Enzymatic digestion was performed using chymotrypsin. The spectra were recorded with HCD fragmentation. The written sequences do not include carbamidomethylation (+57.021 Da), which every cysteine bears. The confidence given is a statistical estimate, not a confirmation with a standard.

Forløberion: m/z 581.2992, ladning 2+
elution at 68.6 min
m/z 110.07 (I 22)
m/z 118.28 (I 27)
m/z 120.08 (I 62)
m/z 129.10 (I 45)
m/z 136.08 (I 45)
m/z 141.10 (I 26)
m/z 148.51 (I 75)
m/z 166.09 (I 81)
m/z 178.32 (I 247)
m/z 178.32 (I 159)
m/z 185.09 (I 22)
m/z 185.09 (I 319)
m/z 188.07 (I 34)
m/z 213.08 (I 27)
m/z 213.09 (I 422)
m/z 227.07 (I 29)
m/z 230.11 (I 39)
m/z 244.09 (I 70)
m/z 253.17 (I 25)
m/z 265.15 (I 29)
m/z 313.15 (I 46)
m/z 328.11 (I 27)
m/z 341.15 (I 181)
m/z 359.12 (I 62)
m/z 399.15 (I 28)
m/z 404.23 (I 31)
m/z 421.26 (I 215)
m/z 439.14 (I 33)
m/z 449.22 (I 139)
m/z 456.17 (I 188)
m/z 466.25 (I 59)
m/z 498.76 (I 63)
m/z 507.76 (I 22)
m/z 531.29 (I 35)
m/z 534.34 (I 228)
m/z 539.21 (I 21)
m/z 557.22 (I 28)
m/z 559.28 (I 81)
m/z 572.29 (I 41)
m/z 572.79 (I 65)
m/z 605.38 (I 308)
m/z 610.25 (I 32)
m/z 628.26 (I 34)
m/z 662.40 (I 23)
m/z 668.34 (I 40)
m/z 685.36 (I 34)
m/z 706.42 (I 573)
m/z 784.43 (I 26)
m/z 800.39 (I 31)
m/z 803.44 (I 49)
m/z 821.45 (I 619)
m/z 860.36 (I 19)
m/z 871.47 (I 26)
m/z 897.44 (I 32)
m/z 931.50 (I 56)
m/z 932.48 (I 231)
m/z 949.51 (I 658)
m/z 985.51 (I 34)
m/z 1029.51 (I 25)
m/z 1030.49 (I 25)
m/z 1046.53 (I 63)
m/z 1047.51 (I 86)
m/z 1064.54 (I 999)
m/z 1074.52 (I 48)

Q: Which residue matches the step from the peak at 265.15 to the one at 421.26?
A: Between the peaks lies a gap of 156.11, matching arginine (R), for which the residue mass is 156.10.

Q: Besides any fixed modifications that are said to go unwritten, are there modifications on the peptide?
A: No modifications to list.

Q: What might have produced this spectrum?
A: PDQDTAIRVF
ID confidence: 99%
Other possibilities: nothing close

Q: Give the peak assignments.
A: 1064.54 y9; 949.51 y8; 821.45 y7; 706.42 y6; 213.09 b2; 185.09 a2; 605.38 y5; 932.48 y8-NH3; 534.34 y4; 421.26 y3; 456.17 b4; 341.15 b3; 449.22 b8++; 1047.51 y9-NH3; 166.09 y1; 244.09 int DQ; 572.79 precursor-NH3++; 1046.53 y9-H2O; 498.76 b9++; 120.08 immonium F; 359.12 int DQD; 466.25 y8-H2O++; 931.50 y8-H2O; 803.44 y7-H2O; 313.15 a3; 572.29 precursor-H2O++; 628.26 b6; 439.14 b4-NH3; 897.44 b8; 610.25 b6-H2O; 404.23 y3-NH3; 265.15 y2; 557.22 b5; 539.21 b5-H2O

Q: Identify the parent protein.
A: Immunoglobulin heavy constant mu (IGHM, P01871), residues 216 to 225; it is shared, with other genes numbering 1.

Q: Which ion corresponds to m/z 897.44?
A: You are looking at b8 at m/z 897.44, which corresponds to the first 8 residues (PDQDTAIR), charge 1+.

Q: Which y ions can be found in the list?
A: y1, y2, y3, y4, y5, y6, y7, y8 and y9.